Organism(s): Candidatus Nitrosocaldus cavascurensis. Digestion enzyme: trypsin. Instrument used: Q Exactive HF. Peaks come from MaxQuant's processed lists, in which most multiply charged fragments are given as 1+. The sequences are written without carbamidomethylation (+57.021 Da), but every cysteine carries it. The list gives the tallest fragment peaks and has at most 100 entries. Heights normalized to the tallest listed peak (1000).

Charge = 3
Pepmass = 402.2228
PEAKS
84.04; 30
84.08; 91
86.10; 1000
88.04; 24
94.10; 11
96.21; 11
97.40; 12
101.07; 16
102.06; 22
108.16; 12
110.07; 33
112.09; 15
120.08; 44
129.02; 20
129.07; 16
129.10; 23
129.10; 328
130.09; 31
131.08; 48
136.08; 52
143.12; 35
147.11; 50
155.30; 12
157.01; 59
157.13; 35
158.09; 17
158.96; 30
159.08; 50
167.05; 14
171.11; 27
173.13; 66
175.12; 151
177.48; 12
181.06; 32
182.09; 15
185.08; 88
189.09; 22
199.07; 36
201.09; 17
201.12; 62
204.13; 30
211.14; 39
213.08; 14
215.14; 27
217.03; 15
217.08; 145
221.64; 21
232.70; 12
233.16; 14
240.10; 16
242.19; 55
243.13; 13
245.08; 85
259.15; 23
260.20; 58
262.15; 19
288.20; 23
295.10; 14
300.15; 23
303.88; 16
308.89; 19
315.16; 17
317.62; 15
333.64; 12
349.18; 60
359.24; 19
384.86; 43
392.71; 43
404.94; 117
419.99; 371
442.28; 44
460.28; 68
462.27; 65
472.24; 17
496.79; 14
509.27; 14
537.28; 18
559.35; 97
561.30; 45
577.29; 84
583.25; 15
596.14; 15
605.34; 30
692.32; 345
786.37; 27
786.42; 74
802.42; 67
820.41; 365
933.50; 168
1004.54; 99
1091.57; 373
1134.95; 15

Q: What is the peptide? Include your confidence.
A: {"ISALKDDLSSR": 0.99}

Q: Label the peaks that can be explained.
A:
  84.08 imm(K-NH3)
  86.10 imm(L/I)
  88.04 imm(D)
  112.09 imm(R-NH3)
  131.08 int. SA-CO
  158.09 y1-NH3
  159.08 int. SA
  173.13 a2
  175.12 y1
  201.12 b2
  242.19 int. LK
  262.15 y2
  349.18 y3
  462.27 y4
  472.24 int. LKDD
  537.28 y10-H2O++
  577.29 y5
  692.32 y6
  820.41 y7
  933.50 y8
  1004.54 y9
  1091.57 y10

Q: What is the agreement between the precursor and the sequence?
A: The expected m/z is 402.2226, making the error +0.5 ppm.